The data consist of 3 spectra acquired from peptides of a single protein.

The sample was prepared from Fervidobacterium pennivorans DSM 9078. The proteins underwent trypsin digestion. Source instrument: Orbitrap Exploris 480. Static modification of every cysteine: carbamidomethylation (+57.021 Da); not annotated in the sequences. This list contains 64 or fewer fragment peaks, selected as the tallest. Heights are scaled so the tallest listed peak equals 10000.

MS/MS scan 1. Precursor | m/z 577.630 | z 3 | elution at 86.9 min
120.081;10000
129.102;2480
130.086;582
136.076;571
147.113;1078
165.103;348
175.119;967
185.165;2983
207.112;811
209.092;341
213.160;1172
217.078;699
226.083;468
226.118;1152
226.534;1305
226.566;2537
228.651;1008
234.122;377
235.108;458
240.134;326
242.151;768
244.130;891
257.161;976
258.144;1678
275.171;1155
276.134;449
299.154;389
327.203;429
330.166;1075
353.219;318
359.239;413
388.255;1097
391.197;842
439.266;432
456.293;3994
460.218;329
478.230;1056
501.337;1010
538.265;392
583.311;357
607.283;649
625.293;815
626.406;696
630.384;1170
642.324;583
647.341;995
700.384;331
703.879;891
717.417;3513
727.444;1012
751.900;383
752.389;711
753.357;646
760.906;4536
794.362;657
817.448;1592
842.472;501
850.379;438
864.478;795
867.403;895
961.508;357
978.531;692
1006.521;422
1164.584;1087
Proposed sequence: DKFSFQNFSELLQK
Match confidence: 99%
Marked peaks: y1 (147.113), y2 (275.171), y3 (388.255), y4 (501.337), y5 (630.384), y6 (717.417), y7 (864.478), y8 (978.531), b2 (244.130), b3 (391.197), b4 (478.230), b5 (625.293), b6 (753.357), b7 (867.403), y1-H2O (129.102), y1-NH3 (130.086), y2-H2O (257.161), y2-NH3 (258.144), y6-NH3 (700.384), y8-NH3 (961.508), b2-H2O (226.118), b4-H2O (460.218), b5-H2O (607.283), b7-NH3 (850.379), int. FS-CO (207.112), int. FS (235.108), int. LQ (242.151), int. FQ (276.134), int. SEL (330.166), Imm-F (120.081)

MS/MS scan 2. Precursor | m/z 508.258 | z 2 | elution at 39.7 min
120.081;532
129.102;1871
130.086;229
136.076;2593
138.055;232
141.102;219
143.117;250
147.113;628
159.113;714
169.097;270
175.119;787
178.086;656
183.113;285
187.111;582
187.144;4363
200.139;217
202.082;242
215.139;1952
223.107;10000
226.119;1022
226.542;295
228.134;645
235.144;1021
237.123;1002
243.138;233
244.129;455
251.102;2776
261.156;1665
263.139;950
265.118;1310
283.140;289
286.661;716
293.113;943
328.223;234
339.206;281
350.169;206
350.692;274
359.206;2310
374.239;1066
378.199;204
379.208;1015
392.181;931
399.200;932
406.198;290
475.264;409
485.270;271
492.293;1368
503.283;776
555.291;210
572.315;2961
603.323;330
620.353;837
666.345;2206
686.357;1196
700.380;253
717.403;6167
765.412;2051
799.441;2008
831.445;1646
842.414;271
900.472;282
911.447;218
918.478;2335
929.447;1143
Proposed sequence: SYVYELNK
Match confidence: 99%
Marked peaks: y1 (147.113), y2 (261.156), y3 (374.239), y4 (503.283), y5 (666.345), y6 (765.412), b2 (251.102), b3 (350.169), y1-H2O (129.102), y1-NH3 (130.086), y2-NH3 (244.129), y4-H2O (485.270), y4-H2O++ (243.138), y7-NH3 (911.447), a2 (223.107), int. VYE (392.181), int. YEL (406.198), Imm-Y (136.076)
Likely co-fragmented peptide: TILNPGSVGR (2+, m/z 507.29): y1 (175.119), b2 (215.139), b3 (328.223), y5 (475.264), y6 (572.315), y7 (686.357), y8 (799.441)

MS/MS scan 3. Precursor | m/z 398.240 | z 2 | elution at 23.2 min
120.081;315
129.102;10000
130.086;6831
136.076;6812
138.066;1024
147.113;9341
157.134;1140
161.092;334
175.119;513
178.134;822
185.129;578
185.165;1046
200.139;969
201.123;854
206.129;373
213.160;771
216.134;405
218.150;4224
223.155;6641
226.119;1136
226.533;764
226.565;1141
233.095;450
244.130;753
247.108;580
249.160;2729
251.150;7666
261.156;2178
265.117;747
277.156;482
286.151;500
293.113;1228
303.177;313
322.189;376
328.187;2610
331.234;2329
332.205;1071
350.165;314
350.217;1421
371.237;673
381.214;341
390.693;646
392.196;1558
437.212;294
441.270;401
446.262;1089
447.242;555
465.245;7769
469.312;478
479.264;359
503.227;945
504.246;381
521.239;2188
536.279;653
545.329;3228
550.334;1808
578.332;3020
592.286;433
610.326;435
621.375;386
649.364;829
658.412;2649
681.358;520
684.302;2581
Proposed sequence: HLVDIAK
Match confidence: 99%
Marked peaks: y1 (147.113), y2 (218.150), y3 (331.234), y4 (446.262), y5 (545.329), y6 (658.412), b2 (251.150), b3 (350.217), b4 (465.245), b5 (578.332), b6 (649.364), y1-H2O (129.102), y1-NH3 (130.086), y2-H2O (200.139), y2-NH3 (201.123), b3-H2O (332.205), a2 (223.155), a5 (550.334), a6 (621.375), int. IA-CO (157.134), int. IA (185.129), int. LV-CO (185.165), int. LV (213.160), int. LVD (328.187), int. LVDI (441.270)

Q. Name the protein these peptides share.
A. ABC-type dipeptide/oligopeptide/nickel transport system, permease component (Ferpe_1460, H9UDD6).

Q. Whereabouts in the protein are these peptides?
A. DKFSFQNFSELLQK (187-200), HLVDIAK (331-337), SYVYELNK (420-427).

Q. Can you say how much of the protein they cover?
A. 29 of 828 residues (4%).